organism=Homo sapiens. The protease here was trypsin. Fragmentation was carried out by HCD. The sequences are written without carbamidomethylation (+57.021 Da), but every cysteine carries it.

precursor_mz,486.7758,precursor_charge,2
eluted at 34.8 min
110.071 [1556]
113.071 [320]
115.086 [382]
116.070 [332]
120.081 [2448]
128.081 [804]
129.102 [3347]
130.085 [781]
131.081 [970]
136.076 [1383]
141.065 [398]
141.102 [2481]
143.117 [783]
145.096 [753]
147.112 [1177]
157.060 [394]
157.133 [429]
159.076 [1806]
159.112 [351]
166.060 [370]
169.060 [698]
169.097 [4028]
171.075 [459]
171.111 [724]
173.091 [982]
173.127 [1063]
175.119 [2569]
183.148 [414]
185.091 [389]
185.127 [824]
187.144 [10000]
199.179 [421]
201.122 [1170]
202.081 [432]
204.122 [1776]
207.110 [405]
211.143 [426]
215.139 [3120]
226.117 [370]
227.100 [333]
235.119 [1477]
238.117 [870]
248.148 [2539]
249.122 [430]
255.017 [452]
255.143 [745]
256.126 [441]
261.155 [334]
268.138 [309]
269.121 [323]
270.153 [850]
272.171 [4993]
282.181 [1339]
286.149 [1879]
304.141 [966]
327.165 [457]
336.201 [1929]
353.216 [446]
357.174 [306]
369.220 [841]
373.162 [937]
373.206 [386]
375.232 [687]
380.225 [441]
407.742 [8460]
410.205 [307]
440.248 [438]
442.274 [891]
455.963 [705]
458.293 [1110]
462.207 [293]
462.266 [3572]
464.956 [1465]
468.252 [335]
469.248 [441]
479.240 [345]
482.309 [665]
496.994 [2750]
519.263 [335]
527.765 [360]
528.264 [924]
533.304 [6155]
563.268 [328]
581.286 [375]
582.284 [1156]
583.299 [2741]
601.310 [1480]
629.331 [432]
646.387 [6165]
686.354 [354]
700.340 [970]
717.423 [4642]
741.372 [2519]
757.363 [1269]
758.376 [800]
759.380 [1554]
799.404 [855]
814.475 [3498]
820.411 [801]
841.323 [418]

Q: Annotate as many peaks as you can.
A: y8^2 = 407.742, y6 = 646.387, y5 = 533.304, y7 = 717.423, y4 = 462.266, y8 = 814.475, y1 = 175.119, b2 = 159.076, int(PAL) = 282.181, a2 = 131.081, b3-H2O = 238.117, y3 = 375.232, b4 = 327.165, int(PALA) = 353.216, b3 = 256.126, b5 = 440.248, b2-H2O = 141.065

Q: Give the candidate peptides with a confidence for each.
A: ASPALASLSR
Certainty: near certain, 99%

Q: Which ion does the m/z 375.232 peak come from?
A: m/z 375.232: y3, the last 3 residues (LSR), charge 1+.

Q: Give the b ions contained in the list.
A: b2, b3, b4 and b5.